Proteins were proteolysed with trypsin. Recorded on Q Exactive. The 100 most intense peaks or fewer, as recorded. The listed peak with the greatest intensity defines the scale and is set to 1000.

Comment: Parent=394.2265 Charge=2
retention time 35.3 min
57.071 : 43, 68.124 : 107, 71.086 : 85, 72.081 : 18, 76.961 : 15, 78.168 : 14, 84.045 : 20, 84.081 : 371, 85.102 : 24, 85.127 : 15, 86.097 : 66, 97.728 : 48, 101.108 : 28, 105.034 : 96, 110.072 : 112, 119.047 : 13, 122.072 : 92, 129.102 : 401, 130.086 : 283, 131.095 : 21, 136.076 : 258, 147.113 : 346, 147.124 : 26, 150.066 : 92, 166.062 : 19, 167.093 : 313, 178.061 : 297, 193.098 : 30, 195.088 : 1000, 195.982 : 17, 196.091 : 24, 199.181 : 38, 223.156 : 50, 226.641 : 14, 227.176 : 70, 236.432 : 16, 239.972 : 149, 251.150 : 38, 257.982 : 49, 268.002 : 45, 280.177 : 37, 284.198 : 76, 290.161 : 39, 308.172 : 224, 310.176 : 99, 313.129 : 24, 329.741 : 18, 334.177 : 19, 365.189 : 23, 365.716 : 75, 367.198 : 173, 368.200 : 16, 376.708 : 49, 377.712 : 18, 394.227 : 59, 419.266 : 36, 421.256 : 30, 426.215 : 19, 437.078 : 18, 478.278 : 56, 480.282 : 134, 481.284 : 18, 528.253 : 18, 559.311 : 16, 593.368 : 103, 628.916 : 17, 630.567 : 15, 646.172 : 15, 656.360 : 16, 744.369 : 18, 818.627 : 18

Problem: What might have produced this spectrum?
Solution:
1. GHILGYK	near certain

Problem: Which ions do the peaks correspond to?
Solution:
| m/z | ion |
|---|---|
| 84.081 | Imm-K-NH3 |
| 86.097 | Imm-L/I |
| 101.108 | Imm-K |
| 110.072 | Imm-H |
| 129.102 | y1-H2O |
| 130.086 | y1-NH3 |
| 136.076 | Imm-Y |
| 147.113 | y1 |
| 167.093 | a2 |
| 195.088 | b2 |
| 196.091 | b2 iso1 |
| 199.181 | IL-CO internal |
| 223.156 | HI-CO internal |
| 227.176 | IL internal |
| 251.150 | HI internal |
| 280.177 | a3 |
| 284.198 | ILG internal |
| 290.161 | b3-H2O |
| 308.172 | b3 |
| 310.176 | y2 |
| 334.177 | LGY internal |
| 365.716 | y6^2 |
| 367.198 | y3 |
| 368.200 | y3 iso1 |
| 394.227 | precursor^2 |
| 421.256 | b4 |
| 478.278 | b5 |
| 480.282 | y4 |
| 481.284 | y4 iso1 |
| 593.368 | y5 |

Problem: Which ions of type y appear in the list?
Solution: y1, y2, y3, y4, y5 and y6.

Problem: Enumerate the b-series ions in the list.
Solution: b2, b3, b4 and b5.